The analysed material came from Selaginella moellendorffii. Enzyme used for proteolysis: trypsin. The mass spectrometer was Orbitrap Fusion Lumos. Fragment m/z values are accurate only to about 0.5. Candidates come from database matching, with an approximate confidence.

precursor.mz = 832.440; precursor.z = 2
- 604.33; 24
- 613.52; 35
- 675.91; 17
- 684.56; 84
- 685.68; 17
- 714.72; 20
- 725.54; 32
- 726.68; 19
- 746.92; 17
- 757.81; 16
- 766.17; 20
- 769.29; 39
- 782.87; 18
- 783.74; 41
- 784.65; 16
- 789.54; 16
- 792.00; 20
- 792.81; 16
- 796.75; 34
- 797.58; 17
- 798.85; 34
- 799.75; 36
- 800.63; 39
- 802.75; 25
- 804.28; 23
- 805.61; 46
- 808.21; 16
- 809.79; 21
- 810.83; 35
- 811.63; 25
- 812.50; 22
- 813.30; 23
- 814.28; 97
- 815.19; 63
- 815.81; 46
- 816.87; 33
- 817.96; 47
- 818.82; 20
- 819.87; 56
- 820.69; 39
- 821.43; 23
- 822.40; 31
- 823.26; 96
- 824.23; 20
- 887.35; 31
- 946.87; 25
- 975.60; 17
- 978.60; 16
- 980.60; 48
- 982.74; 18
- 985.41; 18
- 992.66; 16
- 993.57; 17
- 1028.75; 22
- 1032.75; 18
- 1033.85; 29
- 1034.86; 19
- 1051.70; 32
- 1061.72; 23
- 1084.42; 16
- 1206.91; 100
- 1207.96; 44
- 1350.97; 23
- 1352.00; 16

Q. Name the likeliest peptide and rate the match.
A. DVVGSPYYVAPEVLR
Conf.: 0.99

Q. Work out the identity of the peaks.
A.
1206.91 → y10
684.56 → y6
980.60 → b9
1207.96 → y10 13C
783.74 → y7
613.52 → y5
1051.70 → b10
725.54 → y13++
1350.97 → y12
685.68 → y6 13C
1352.00 → y12 13C
784.65 → y7 13C

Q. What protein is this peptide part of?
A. non-specific serine/threonine protein kinase (CPK5-2, D8R1S8), residues 274 to 288 (other genes whose proteins hold it: 3).

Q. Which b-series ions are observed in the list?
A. b9 and b10.